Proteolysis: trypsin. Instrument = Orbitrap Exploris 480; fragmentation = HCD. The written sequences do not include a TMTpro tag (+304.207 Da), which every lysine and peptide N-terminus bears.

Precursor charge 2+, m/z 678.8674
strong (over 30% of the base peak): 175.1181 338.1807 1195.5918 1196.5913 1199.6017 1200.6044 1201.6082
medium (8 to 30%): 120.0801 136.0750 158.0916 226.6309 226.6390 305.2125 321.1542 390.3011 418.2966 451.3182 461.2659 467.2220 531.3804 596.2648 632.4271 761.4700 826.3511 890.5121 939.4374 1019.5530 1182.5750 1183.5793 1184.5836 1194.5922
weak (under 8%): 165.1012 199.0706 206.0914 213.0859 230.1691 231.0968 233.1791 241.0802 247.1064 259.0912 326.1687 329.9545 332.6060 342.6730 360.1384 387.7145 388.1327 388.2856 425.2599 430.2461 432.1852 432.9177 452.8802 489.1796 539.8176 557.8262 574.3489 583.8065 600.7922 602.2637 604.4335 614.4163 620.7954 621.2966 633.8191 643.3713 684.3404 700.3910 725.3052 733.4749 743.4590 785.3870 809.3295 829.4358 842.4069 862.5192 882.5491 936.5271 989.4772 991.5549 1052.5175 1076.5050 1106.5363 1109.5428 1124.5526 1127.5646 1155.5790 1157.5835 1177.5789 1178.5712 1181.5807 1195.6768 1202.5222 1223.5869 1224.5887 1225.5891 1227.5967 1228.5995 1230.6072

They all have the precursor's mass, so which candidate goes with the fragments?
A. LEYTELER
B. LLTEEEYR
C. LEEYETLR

Best fit: B

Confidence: high, 99%
Matched peaks: 175.1181 -> y_1+ +R | 338.1807 -> y_2+ +Y | 467.2220 -> y_3+ +E | 596.2648 -> y_4+ +E | 725.3052 -> y_5+ +E | 826.3511 -> y_6+ +T | 939.4374 -> y_7+ +L | 418.2966 -> b_1+ +L | 531.3804 -> b_2+ +L | 632.4271 -> b_3+ +T | 761.4700 -> b_4+ +E | 890.5121 -> b_5+ +E | 1019.5530 -> b_6+ +E | 158.0916 -> y_1-NH3+ | 321.1542 -> y_2-NH3+ | 809.3295 -> y_6-NH3+ | 614.4163 -> b_3-H2O+ | 743.4590 -> b_4-H2O+ | 390.3011 -> a_1+ | 604.4335 -> a_3+ | 733.4749 -> a_4+ | 862.5192 -> a_5+ | 991.5549 -> a_6+ | 360.1384 -> int TEE | 388.1327 -> int EEE | 489.1796 -> int TEEE | 136.0750 -> Y immonium | 305.2125 -> whole tag